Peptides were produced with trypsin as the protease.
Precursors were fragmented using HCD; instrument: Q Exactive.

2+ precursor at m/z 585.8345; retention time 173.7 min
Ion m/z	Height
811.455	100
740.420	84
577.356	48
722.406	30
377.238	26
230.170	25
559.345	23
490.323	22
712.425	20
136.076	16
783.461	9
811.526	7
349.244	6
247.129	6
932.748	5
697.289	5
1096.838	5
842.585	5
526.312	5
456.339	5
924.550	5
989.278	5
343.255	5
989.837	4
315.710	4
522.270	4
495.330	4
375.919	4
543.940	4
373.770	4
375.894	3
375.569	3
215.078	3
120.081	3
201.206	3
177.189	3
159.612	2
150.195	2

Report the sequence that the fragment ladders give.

The precursor sits at m/z 585.8345 with charge 2+, so the neutral mass is 1169.654 Da.

b ions, from the N-terminus, starting at a proton (1.007):
b1 377.238: +376.231 = F with the terminal +229.16
b2 490.323: +113.085 = L/I
b3 577.356: +87.033 = S
b4 740.420: +163.064 = Y
b5 811.455: +71.035 = A
From: last b ion; to: whole peptide (MH+ - H2O); difference: 341.20 = an open gap

Partial sequence: [TMT6plex]-FLSYA[341.20]. Each L may be isoleucine.

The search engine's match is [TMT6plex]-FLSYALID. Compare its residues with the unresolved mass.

341.20 Da is LID, whose residues add up to 341.195.
The whole peptide comes to 1169.654 Da, against 1169.654 measured.

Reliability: near certain
Fragment annotation: F immonium at 120.081, Y immonium at 136.076, cleaved tag at 230.170, y2 at 247.129, a1 at 349.244, b1 at 377.238, b2 at 490.323, b3-H2O at 559.345, b3 at 577.356, a4 at 712.425, b4-H2O at 722.406, b4 at 740.420, a5 at 783.461, b5 at 811.455